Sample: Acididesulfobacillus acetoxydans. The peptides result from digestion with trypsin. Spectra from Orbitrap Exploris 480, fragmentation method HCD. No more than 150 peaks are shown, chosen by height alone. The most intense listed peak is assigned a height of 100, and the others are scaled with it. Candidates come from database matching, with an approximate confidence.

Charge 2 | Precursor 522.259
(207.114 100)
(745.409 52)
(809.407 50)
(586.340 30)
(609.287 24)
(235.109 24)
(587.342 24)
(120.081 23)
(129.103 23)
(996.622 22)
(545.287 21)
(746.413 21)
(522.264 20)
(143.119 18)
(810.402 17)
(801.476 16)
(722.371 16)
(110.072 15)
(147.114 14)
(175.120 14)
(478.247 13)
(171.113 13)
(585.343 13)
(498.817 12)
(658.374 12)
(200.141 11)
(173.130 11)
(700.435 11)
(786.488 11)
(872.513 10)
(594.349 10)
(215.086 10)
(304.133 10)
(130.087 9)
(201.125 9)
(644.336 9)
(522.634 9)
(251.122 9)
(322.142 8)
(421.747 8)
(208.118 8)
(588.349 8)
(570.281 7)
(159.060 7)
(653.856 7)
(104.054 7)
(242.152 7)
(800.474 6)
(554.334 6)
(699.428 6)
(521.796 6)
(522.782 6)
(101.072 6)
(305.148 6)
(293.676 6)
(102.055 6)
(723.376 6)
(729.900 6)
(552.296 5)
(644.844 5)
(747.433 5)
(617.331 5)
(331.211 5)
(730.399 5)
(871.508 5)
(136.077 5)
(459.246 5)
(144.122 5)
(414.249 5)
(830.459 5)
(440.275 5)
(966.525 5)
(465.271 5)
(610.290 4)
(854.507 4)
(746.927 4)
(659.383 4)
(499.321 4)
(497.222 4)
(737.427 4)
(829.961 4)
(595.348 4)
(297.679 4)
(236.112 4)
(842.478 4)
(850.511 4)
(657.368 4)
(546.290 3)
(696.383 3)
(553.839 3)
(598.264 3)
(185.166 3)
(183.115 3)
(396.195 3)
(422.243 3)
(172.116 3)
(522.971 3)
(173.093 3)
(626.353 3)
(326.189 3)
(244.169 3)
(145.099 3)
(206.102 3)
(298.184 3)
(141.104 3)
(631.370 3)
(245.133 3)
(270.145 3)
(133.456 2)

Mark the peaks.
y1+ +R at 175.12; y3+ +GV at 331.21; y4+ +M[Oxidation] at 478.25; y5+ +M at 609.29; y5++ at 305.15; y6+ +L at 722.37; y7+ +S at 809.41; b2+ +SF at 235.11; b3+ +S at 322.14; y4-CH4SO+ at 414.25; y5-CH4SO+ at 545.29; y6-CH4SO+ at 658.37; y7-CH4SO+ at 745.41; b3-H2O+ at 304.13; a2+ at 207.11; M immonium at 104.05; F immonium at 120.08; a2+ isotope at 208.12; b2+ isotope at 236.11; y5-CH4SO+ isotope at 546.29; y5+ isotope at 610.29; y6+ isotope at 723.38; y7-CH4SO+ isotope at 746.41

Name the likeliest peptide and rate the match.
SFSLMM[Oxidation]GVR - firm, 98%

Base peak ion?
At m/z 207.114 the ion is a2+, which denotes the first 2 residues (SF), charge 1+, minus CO.

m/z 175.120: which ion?
The ion y1+ gives the peak at m/z 175.120; it corresponds to the last residue (R), charge 1+.

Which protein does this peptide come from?
Cysteine-rich domain protein (DEACI_1099, A0A8S0XAX6), residues 77 to 85.